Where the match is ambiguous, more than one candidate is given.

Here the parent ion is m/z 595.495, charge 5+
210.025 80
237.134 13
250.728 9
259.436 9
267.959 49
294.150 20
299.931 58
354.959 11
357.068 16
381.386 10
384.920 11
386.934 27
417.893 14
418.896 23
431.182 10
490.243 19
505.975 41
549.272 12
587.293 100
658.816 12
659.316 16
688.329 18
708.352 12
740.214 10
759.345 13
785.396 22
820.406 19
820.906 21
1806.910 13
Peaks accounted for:
| m/z | ion |
|---|---|
| 490.243 | y3 |
| 587.293 | y4 |
| 294.150 | y4²⁺ |
| 785.396 | y6 |
| 820.406 | y13²⁺ |
| 658.816 | b11-H2O²⁺ |
| 659.316 | b11-NH3²⁺ |
| 708.352 | int. PMRPPE |
| 820.906 | y13²⁺ M+1 |
Ranking:
#1 GYTAEWRDLKNPMRPPEFPTPWER (confidence 0.60)

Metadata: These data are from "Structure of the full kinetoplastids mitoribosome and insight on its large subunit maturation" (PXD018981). The study covers Leishmania tarentolae and Trypanosoma cruzi cruzi. The digesting enzyme was trypsin. Instrument = Q Exactive.